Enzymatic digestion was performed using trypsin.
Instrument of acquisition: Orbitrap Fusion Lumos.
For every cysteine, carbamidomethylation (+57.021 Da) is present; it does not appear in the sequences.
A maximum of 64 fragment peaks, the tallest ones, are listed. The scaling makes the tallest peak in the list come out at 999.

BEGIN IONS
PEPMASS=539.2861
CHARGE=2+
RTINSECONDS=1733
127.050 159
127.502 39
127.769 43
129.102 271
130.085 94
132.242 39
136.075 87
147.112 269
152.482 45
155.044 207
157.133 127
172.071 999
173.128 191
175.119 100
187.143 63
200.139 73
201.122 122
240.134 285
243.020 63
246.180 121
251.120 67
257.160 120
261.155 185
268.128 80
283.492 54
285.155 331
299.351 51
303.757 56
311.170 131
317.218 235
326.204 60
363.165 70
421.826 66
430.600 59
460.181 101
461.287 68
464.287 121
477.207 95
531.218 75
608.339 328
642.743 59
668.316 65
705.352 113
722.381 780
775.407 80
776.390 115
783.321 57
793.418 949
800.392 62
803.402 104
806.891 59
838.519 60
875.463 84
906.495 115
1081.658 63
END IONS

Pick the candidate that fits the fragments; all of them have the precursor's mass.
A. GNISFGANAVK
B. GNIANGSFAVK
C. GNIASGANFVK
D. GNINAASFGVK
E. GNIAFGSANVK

B, GNIANGSFAVK.

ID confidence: 99%
Peak labels: 129.10 = y1-H2O | 130.09 = y1-NH3 | 147.11 = y1 | 155.04 = b2-NH3 | 172.07 = b2 | 246.18 = y2 | 257.16 = a3 | 268.13 = b3-NH3 | 285.16 = b3 | 317.22 = y3 | 363.17 = int. GSFA | 464.29 = y4 | 608.34 = y6 | 705.35 = y7-NH3 | 722.38 = y7 | 775.41 = y8-H2O | 776.39 = y8-NH3 | 793.42 = y8 | 906.50 = y9